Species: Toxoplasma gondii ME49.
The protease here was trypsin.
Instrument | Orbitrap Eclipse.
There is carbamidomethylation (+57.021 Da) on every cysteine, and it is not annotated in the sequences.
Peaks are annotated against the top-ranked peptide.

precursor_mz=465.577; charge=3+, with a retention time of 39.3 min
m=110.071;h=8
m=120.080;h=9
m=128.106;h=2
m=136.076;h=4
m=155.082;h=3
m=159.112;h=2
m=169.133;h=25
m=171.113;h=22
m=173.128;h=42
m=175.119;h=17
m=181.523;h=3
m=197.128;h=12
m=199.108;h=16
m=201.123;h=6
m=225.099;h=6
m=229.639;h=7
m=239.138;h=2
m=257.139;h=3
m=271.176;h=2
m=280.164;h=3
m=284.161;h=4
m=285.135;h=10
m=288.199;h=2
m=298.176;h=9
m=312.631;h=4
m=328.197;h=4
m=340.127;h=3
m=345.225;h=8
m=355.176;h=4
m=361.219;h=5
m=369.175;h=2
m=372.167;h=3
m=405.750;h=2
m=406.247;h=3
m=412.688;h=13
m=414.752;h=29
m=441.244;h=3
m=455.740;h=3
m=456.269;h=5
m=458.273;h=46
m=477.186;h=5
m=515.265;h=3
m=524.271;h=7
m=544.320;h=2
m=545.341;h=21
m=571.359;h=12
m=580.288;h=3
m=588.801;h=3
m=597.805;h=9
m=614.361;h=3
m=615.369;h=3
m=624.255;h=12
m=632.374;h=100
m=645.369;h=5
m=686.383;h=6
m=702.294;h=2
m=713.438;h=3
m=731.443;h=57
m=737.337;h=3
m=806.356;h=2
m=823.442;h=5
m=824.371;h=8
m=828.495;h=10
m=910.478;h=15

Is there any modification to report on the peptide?
Nope.

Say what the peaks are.
175.119 is y1, 361.219 is y3, 458.273 is y4, 229.639 is y4++, 571.359 is y5, 686.383 is y6, 823.442 is y7, 910.478 is y8, 455.740 is y8++, 524.271 is y9++, 597.805 is y10++, 201.123 is b2, 355.176 is b6++, 824.371 is b7, 412.688 is b7++, 441.244 is y4-NH3, 515.265 is y9-H2O++, 588.801 is y10-H2O++, 806.356 is b7-H2O, 173.128 is a2, 284.161 is int(PSV), 340.127 is int(SHD), 372.167 is int(FHS), 477.186 is int(HSHD), 110.071 is imm(H), 120.080 is imm(F)

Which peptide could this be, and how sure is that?
* SLFHSHDIPSVR (0.99)
Probably mixed in: TPVSSLGIR [z=2] - 199.108 is b2, 298.176 is b3, 345.225 is y3, 545.341 is y5, 632.374 is y6, 731.443 is y7, 828.495 is y8